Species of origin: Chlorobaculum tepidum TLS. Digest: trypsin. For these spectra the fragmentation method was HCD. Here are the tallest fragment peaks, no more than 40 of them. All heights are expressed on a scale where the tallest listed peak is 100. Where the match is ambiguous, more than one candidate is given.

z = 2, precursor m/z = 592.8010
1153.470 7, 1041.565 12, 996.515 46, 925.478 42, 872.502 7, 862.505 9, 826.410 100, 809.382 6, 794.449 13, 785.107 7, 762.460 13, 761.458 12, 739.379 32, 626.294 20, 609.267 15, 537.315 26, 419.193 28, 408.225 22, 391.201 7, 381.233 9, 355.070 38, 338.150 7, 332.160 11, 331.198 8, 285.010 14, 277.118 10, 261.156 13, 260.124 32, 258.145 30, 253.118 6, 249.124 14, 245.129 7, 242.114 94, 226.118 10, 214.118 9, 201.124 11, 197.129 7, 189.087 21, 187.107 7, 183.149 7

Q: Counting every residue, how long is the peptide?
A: 10 amino acid residues.

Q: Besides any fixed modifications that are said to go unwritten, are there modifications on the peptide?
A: Affirmative: dioxidation on W7.

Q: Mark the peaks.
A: 261.156 = y2, 408.225 = y3, 626.294 = y4, 739.379 = y5, 826.410 = y6, 925.478 = y7, 996.515 = y8, 189.087 = b2, 260.124 = b3, 391.201 = y3-NH3, 609.267 = y4-NH3, 809.382 = y6-NH3, 242.114 = b3-H2O, 187.107 = int VS, 201.124 = int SL, 258.145 = int AVS, 332.160 = int LW[Dioxidation], 419.193 = int SLW[Dioxidation]

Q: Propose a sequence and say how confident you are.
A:
1) STAVSLW[Dioxidation]FNK [0.90]

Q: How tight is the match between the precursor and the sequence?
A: Theoretical m/z = 592.8009, thus error = +0.1 ppm.